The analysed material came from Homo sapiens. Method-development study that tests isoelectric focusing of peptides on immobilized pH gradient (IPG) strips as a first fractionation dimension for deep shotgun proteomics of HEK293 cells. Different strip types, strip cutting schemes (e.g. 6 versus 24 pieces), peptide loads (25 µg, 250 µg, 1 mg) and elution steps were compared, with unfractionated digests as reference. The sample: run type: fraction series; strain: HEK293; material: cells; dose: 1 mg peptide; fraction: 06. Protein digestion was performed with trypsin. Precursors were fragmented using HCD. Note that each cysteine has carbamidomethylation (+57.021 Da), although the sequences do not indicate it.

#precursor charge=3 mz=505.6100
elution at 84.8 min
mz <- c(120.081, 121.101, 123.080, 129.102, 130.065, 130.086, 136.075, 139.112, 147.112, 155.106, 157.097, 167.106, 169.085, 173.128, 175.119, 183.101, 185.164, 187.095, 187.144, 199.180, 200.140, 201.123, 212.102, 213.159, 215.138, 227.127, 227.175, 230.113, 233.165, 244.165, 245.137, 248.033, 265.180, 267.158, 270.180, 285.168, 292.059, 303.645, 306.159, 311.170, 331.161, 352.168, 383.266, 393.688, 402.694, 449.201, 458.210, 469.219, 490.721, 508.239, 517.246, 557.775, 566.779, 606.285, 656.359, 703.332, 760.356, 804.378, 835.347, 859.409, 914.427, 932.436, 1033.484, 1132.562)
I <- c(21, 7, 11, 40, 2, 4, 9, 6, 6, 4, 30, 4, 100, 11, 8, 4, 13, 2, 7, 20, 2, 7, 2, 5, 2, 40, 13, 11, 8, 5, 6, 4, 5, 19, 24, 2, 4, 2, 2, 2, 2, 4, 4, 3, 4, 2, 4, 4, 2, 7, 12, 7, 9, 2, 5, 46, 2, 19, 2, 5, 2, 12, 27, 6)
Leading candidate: (+43.01)-ILIVTQTPHYMR (confidence 99%)
Modifications: carbamylation on the N-terminus
Chemical formula: C68H111N19O18S
Calculated monoisotopic mass: 1513.8075 Da
Mass error: +0.4 ppm
Matched intensity: 56%
Bonds covered: 11 of 11
From protein: La-related protein 1 (LARP1, Q6PKG0)
Interpreted peaks: 175.12 = y_1+, 306.16 = y_2+, 469.22 = y_3+, 606.29 = y_4+, 303.65 = y_4++, 703.33 = y_5+, 352.17 = y_5++, 804.38 = y_6+, 402.69 = y_6++, 932.44 = y_7+, 1033.48 = y_8+, 517.25 = y_8++, 1132.56 = y_9+, 566.78 = y_9++, 157.10 = b_1+, 270.18 = b_2+, 383.27 = b_3+, 393.69 = y_6-H2O++, 914.43 = y_7-H2O+, 458.21 = y_7-NH3++, 508.24 = y_8-H2O++, 557.78 = y_9-H2O++, 129.10 = a_1+, 173.13 = int VT-CO, 185.16 = int IV-CO, 199.18 = int LI-CO, 201.12 = int VT, 212.10 = int TQ-H2O, 213.16 = int IV, 227.18 = int LI, 230.11 = int TQ, 331.16 = int TQT, 136.08 = imm. Y